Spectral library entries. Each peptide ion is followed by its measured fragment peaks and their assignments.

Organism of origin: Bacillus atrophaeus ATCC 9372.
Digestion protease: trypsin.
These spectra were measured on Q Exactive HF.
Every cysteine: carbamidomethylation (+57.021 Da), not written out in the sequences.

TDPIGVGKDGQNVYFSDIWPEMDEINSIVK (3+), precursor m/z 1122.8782
1274.627, 100 [y11]
1460.709, 32 [y12]
637.817, 17 [y11++]
583.310, 17 [b6]
1048.536, 11 [y9]
1065.558, 10
789.383, 10
1317.657, 9
917.502, 9 [y8]
730.851, 9 [y12++]
1318.695, 9
1306.719, 8
1281.642, 8 [b13]
699.339, 8
1177.559, 8 [y10]
897.417, 7 [b17++]
513.197, 7 [int. YFSD]
1444.690, 7 [b14]
560.339, 7 [y5]
314.135, 6 [b3]
1319.662, 6
1282.623, 6
1367.619, 6
584.307, 6
1211.532, 6
641.320, 6 [b13++]
1463.679, 5
855.425, 5
802.456, 5 [y7]
862.405, 5
1257.600, 5 [y11-NH3]
283.143, 5 [int. YF-CO]
673.417, 5 [y6]
940.457, 5 [b10]
1183.570, 5
1024.495, 5
1324.612, 4
427.216, 4 [b4]
1011.443, 4
1775.836, 4 [y15]
723.350, 4
1480.679, 4
1573.760, 4 [b15-H2O]
1690.811, 4
856.414, 4
312.178, 4
1182.585, 4 [b12]
1066.544, 4
1229.595, 4
1264.587, 4
473.173, 4
484.238, 4 [b5]
1185.581, 4
1443.669, 4 [y12-NH3]
1793.819, 4 [b17]
1269.560, 4
367.233, 4 [int. PIGV]
311.138, 4 [int. YF]
939.457, 4
1320.692, 4
1016.511, 4
888.401, 3 [b17-H2O++]
722.342, 3 [y12-NH3++]
268.164, 3 [int. PIG]
Estimated confidence: 99%

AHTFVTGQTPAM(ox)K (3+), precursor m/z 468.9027
459.729, 100
451.859, 94
209.103, 46 [b2]
129.102, 45 [y1-H2O]
462.236, 44 [y4]
175.119, 36
398.238, 27 [y4-CH4SO]
231.623, 27 [y4++]
393.892, 25
130.086, 22 [y1-NH3]
294.148, 20 [y2]
106.087, 19
310.153, 19 [b3]
375.023, 18
120.081, 18 [imm F]
487.884, 17
147.112, 17 [y1]
556.284, 17 [b5]
563.280, 16 [y5]
708.337, 16
365.178, 16
288.645, 16
998.411, 15
372.891, 15
438.739, 15
439.206, 15 [b4-H2O]
136.075, 14
357.873, 14
229.049, 14
107.779, 13
277.332, 13
136.087, 13
199.732, 12
Estimated confidence: 99%

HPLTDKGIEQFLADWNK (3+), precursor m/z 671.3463
971.539, 100
159.091, 95 [imm W]
761.394, 79
143.117, 64
235.119, 57 [b2]
893.465, 55 [y7]
927.479, 55
746.378, 54 [y6]
183.148, 51
447.231, 49 [y3]
633.297, 49 [y5]
690.352, 47
972.521, 46
1026.528, 44
261.156, 43 [y2]
938.479, 42 [y16++ M+1]
211.143, 37
175.118, 36
147.112, 36 [y1]
559.318, 36
937.979, 33 [y16++]
1150.551, 31 [y9]
886.426, 29
929.480, 29 [y16-NH3++]
874.469, 29
486.269, 28
199.179, 28
928.468, 27
729.356, 26 [y6-NH3]
171.112, 26
873.402, 26
226.117, 24
894.444, 24
833.415, 24
850.436, 24
185.164, 23
1004.490, 22 [y8-NH3]
282.180, 21
774.389, 20 [b14-H2O++]
665.665, 19 [precursor-NH3+++]
666.015, 19
793.888, 18
244.129, 18 [y2-NH3]
1115.561, 18
488.279, 18
652.366, 18
798.427, 18
627.306, 18
901.876, 17
762.409, 17
227.174, 17
665.345, 17 [precursor-H2O+++]
546.258, 17 [b5-H2O]
473.256, 16
215.139, 16
791.392, 16
330.192, 16 [b3-H2O]
201.122, 16
839.427, 15
508.281, 15
821.353, 15
713.387, 15
284.195, 14
799.407, 14
Estimated confidence: 99%